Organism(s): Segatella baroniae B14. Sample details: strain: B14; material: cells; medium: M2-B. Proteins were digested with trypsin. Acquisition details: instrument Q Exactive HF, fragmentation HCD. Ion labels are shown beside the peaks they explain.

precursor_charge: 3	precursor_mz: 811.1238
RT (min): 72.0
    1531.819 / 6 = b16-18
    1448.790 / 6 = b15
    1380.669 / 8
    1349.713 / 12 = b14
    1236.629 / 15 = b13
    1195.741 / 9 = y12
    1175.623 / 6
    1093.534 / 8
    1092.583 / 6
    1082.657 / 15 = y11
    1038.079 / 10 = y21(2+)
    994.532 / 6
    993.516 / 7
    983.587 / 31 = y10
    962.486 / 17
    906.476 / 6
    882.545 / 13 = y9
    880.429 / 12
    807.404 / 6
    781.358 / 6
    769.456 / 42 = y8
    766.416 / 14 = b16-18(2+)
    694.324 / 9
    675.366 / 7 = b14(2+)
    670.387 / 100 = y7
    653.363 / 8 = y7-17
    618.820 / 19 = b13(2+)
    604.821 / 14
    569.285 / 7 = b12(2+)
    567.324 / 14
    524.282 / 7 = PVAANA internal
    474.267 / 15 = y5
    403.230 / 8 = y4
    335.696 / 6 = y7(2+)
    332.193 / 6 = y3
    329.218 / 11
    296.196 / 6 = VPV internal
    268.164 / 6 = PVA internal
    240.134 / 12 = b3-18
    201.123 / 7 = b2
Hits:
  LSGVSVAQSGHNVLVTIVPVAANAK (very strong)
Elemental formula: C107H183N31O33
Theoretical neutral mass: 2430.3595 Da
Precursor error: -4.1 ppm
Share of listed intensity explained: 74%
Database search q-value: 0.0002
Taxon: Segatella baroniae